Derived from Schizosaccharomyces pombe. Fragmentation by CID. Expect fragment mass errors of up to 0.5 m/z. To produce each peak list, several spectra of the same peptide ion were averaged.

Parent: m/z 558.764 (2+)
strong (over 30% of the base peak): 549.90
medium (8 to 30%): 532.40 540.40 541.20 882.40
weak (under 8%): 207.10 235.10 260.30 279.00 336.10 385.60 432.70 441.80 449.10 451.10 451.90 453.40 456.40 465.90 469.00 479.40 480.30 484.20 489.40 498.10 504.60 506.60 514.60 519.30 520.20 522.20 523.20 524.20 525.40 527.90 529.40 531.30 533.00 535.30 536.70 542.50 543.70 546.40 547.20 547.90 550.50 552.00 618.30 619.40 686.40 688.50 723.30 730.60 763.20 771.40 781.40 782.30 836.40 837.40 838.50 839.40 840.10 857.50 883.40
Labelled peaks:
ion	m/z
y2 +LK	260.30
y5 +END	618.30
y6 +Y	781.40
y7 +T	882.40
y7++	441.80
b2 +SF	235.10
b3 +T	336.10
y7-H2O++	432.70
a2	207.10
precursor-H2O++	549.90
y5 iso1	619.40
y6 iso1	782.30
y7 iso1	883.40
Proposed sequence: SFTYENDLK (0.95)
Modified residues: none
Backbone bonds with an ion: 4 of 8
Organism: Schizosaccharomyces pombe